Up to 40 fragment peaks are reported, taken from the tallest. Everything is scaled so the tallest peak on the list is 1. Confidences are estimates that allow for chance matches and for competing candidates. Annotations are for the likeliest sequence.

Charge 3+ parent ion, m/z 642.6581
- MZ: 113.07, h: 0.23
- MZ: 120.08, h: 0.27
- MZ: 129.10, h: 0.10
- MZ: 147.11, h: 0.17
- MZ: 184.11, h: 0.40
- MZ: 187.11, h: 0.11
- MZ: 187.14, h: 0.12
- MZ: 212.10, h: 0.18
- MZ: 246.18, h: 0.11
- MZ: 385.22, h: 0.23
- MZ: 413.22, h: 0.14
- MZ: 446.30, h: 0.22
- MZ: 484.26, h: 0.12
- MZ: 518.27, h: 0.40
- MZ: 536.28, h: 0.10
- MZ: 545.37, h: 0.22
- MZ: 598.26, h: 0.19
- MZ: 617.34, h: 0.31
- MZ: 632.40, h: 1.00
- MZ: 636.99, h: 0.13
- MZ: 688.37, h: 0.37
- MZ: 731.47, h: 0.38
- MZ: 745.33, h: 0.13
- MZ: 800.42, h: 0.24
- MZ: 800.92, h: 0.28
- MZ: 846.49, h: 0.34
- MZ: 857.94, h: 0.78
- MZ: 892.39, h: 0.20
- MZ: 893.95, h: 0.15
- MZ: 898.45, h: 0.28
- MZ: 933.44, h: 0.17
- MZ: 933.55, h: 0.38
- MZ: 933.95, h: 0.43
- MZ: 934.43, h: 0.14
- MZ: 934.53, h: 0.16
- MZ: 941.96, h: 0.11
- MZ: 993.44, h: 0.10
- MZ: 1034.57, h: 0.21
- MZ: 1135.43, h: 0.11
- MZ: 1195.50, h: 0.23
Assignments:
ion	m/z
y1 +K	147.11
y2 +V	246.18
y4 +SL	446.30
y5 +V	545.37
y6 +S	632.40
y7 +V	731.47
y8 +D	846.49
y10 +TS	1034.57
y14++	800.42
y15++ +D	857.94
b2 +(+26.02)-NA	212.10
b5 +DDR	598.26
b6 +F	745.33
b7 +F	892.39
b8 +T	993.44
b10 +SD	1195.50
y1-H2O	129.10
a1	113.07
a2	184.11
prec-NH3+++	636.99
internal VS	187.11
immonium F	120.08
y14++ iso1	800.92
Ranking:
1) (+26.02)-NADDRFFTSDVSVSLVK | 85%
Theoretical neutral mass: 1924.9531 Da; Precursor error: -0.3 ppm; Bond coverage: 13 of 16; Taxon: Caenorhabditis elegans

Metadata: The analysed material came from Caenorhabditis elegans. Conditions of this sample: treatment: BS3 cross-linking; dose: 0.5 mM BS3; extract: in-gel trypsin digest of cross-linked bands. The proteins had been digested by trypsin. The data come from Orbitrap Ascend.